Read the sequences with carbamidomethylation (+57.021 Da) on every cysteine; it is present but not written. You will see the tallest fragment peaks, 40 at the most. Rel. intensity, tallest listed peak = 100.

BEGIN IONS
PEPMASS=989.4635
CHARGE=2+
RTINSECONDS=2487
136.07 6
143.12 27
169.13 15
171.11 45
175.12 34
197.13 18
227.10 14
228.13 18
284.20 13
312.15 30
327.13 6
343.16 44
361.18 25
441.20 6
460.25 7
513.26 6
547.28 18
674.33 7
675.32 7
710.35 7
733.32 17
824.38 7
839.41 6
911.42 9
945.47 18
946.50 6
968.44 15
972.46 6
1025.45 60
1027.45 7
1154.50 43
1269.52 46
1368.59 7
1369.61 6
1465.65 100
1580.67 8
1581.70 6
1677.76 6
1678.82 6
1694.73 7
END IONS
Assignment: AVLNDPVDEGGSNYSVGER
P(correct): 99%
Formula: C82H128N24O33
Bonds covered: 16 of 18
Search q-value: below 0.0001
From protein: ABC transporter (PHATRDRAFT_43299, B7FRS8)
Taxon: Phaeodactylum tricornutum
Neutral mass: 1976.912 Da
Ion assignments:
- immonium Y, 136.07
- a2, 143.12
- internal PV-CO, 169.13
- b2, 171.11
- y1, 175.12
- internal PV, 197.13
- internal LN, 228.13
- b3, 284.20
- internal DPV, 312.15
- internal NDP, 327.13
- internal LND, 343.16
- y3, 361.18
- y4, 460.25
- b5, 513.26
- y5, 547.28
- y6, 710.35
- y14^2, 733.32
- y7, 824.38
- y8, 911.42
- y9, 968.44
- y10, 1025.45
- y11, 1154.50
- y12, 1269.52
- y13, 1368.59
- y14, 1465.65
- y15, 1580.67
- y16, 1694.73

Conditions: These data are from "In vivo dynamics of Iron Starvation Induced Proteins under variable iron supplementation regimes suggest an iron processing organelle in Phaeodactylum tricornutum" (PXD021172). The sample derives from Phaeodactylum tricornutum. Sample details: material: cells. Proteins were subjected to digestion with trypsin. Instrument: Q Exactive Plus.